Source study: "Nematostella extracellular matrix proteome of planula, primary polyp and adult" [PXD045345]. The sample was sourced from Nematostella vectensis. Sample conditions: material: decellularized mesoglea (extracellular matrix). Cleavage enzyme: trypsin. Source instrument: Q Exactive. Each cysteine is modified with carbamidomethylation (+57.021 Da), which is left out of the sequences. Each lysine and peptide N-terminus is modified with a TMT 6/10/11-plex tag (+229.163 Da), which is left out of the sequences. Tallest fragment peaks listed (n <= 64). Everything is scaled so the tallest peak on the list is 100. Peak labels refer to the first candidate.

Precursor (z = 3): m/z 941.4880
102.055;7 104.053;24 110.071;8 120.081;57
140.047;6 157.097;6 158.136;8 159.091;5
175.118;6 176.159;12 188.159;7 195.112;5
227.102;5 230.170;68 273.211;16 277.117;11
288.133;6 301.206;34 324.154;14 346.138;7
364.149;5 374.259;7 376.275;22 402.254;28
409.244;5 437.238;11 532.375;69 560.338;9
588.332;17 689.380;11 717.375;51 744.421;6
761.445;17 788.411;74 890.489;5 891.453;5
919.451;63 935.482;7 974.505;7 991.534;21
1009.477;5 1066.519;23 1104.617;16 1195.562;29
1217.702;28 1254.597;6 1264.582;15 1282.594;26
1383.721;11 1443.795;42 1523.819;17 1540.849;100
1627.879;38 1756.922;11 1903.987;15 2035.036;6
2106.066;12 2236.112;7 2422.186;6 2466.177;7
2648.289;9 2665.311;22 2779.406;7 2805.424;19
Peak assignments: 102.055 -> immonium E | 104.053 -> immonium M | 120.081 -> immonium F | 159.091 -> immonium W | 195.112 -> internal-PP | 227.102 -> internal-PE | 230.170 -> whole tag | 273.211 -> a1 | 277.117 -> internal-FE | 288.133 -> internal-TW | 301.206 -> b1 | 324.154 -> internal-PPE | 346.138 -> internal-FES-H2O | 364.149 -> internal-FES | 374.259 -> a2 | 376.275 -> y1 | 402.254 -> b2 | 437.238 -> y5-NH3^2 | 532.375 -> y2 | 560.338 -> a3 | 588.332 -> b3 | 689.380 -> a4 | 717.375 -> b4 | 744.421 -> y4-NH3 | 761.445 -> y4 | 788.411 -> b5 | 890.489 -> y5 | 891.453 -> a6 | 919.451 -> b6 | 935.482 -> parent-H2O^3 | 974.505 -> y6-NH3 | 991.534 -> y6 | 1066.519 -> b7 | 1104.617 -> y7 | 1195.562 -> b8 | 1217.702 -> y8 | 1254.597 -> a9 | 1264.582 -> b9-H2O | 1282.594 -> b9 | 1443.795 -> y10 | 1523.819 -> y11-NH3 | 1540.849 -> y11 | 1627.879 -> y12 | 1756.922 -> y13 | 1903.987 -> y14 | 2035.036 -> y15 | 2106.066 -> y16
Candidates:
  ATWEAMFESPPELLTENDRK, 0.99
Modifications: only the fixed ones
Calculated monoisotopic mass: 2821.4362 Da
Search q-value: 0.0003
Protein: Bifunctional purine biosynthesis protein ATIC (NEMVEDRAFT_v1g170139, A7SFU6)
Precursor neutral mass: 2821.442 Da